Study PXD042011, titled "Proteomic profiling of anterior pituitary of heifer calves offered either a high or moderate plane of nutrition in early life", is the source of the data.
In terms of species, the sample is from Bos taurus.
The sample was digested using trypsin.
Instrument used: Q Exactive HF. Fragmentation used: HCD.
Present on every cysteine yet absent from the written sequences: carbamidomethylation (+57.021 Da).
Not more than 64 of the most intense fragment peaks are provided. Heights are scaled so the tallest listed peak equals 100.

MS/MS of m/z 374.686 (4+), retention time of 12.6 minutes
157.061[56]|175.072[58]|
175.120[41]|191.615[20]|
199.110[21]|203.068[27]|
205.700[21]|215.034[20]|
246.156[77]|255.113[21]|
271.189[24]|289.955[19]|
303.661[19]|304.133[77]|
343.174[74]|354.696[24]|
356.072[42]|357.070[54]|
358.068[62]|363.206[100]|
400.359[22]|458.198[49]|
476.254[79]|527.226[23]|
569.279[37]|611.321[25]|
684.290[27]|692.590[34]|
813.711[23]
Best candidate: SDARDPEPPREAR 0.90
Modifications: none
Calculated monoisotopic mass: 1494.7175 Da
Explained intensity: 49%
Protein: TMX4 protein (TMX4, A6H732)
Residues: 294-306
Measured neutral mass: 1494.715 Da
Stretches of unproven order: S1-D2, A3-D5, P6-E7, P8-E11
Explained peaks:
157.061[56] = ?|175.072[58] = a2|
175.120[41] = y1|191.615[20] = ?|
199.110[21] = ?|203.068[27] = b2|
205.700[21] = ?|215.034[20] = ?|
246.156[77] = y2|255.113[21] = ?|
271.189[24] = ?|289.955[19] = ?|
303.661[19] = ?|304.133[77] = ?|
343.174[74] = internal-DAR|354.696[24] = y6-NH3++|
356.072[42] = ?|357.070[54] = ?|
358.068[62] = ?|363.206[100] = y6++|
400.359[22] = ?|458.198[49] = internal-DARD|
476.254[79] = y8++|527.226[23] = b5-H2O|
569.279[37] = ?|611.321[25] = y5-NH3|
684.290[27] = ?|692.590[34] = ?|
813.711[23] = ?